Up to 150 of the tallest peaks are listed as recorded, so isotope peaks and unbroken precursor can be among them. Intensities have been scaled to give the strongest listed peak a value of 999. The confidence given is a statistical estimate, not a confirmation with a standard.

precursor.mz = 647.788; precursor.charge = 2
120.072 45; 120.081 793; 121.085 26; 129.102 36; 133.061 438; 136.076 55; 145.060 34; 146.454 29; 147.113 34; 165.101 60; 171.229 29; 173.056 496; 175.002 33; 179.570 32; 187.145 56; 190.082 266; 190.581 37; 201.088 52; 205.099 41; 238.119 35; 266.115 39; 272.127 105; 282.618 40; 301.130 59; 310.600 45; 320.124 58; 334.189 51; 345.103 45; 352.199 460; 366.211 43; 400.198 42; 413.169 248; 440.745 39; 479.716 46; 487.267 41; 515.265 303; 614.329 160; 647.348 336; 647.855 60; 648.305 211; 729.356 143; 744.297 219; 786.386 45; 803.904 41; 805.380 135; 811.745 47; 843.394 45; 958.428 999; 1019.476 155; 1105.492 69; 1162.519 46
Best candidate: TIHYVDGGDFGN (confidence 99%)
Mods: none
Theoretical neutral mass: 1293.5626 Da
Cleavages seen: 9 of 11
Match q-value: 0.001
Precursor neutral mass: 1293.561 Da
Residues the ladder does not order: T1-H3
Peak assignments:
133.061: y1
190.082: y2
352.199: b3
515.265: b4
614.329: b5
729.356: b6
786.386: b7
843.394: b8
958.428: b9
479.716: b9^2
1105.492: b10
1162.519: b11
173.056: y2-NH3
320.124: y3-NH3
334.189: b3-H2O
187.145: a2
487.267: a4
205.099: int. FG
272.127: int. VDG
301.130: int. HY
345.103: int. DGGD
400.198: int. HYV
120.081: imm F
136.076: imm Y
121.085: imm F iso1

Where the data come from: Species listed for the study: Spodoptera frugiperda and Trichoplusia ni. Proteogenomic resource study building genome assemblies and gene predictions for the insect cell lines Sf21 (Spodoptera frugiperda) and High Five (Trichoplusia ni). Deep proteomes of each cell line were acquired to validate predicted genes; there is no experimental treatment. Sample conditions: strain: High Five; material: cells; extract: tryptic peptides, high pH reversed-phase prefractionated; method: MaxQuant Andromeda peak list, HCD FTMS. Protein cleavage by trypsin. The software merged each recognised isotope cluster into one peak at charge 1.